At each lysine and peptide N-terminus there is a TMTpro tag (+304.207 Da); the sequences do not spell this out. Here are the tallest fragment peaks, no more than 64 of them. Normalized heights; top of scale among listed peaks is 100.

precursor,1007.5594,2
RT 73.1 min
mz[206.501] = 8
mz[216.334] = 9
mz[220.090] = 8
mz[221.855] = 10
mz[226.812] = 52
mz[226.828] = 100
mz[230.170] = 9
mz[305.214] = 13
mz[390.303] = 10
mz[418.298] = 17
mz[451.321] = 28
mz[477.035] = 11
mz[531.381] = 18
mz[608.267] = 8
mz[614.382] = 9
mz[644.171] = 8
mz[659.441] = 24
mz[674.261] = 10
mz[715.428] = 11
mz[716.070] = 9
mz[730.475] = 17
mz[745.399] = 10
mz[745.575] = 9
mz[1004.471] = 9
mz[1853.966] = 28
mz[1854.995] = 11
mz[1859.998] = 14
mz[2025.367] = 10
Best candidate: LLQAGYGYETYK
Certainty: confident, 99%
Modifications: only the fixed ones | Formula: C82[13C]14H146N16[15N]4O26 | Calculated monoisotopic mass: 2013.1068 Da | Share of listed intensity explained: 30% | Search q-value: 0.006 | Residues the ladder does not order: G5-E9
Labelled peaks:
305.214: cleaved tag
390.303: a1
418.298: b1
451.321: y1
531.381: b2
614.382: y2
659.441: b3
715.428: y3
730.475: b4

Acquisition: Peptides were produced with trypsin as the protease. The spectra were recorded on Orbitrap Fusion Lumos.